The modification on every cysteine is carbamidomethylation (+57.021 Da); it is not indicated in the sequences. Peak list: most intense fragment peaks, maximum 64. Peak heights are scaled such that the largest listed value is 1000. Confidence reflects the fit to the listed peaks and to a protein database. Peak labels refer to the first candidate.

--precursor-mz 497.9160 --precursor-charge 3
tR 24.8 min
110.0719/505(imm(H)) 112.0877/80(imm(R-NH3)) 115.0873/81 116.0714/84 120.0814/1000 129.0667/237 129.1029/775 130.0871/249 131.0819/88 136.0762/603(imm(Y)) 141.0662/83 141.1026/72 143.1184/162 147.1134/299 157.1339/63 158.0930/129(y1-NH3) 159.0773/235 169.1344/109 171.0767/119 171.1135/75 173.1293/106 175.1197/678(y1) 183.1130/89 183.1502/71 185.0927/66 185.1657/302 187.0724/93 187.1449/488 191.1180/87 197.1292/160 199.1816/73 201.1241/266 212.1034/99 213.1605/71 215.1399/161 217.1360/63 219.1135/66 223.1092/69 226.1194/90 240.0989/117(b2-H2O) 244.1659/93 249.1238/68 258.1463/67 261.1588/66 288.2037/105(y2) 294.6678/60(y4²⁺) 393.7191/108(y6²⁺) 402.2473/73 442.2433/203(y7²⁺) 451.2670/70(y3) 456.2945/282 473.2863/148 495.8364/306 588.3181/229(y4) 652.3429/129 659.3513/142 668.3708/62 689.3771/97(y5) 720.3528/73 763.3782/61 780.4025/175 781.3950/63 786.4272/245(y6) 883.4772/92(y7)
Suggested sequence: EQTSYPPTHYIR
Posterior probability: 99%
Modifications: none; Mass error: +7.2 ppm; Backbone bonds with an ion: 7 of 11; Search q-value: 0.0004; Measured neutral mass: 1490.726 Da

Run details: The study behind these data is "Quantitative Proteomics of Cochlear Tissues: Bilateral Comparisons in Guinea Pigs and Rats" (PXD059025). Species listed for the study: Rattus norvegicus and Cavia porcellus. Sample conditions: run type: fraction series; material: cochlea (whole tissue); health: healthy; extract: SDS-PAGE in-gel trypsin digest; fraction: gel slice 3. Protein cleavage by trypsin. MS2 spectra: HCD, acquired on Q Exactive.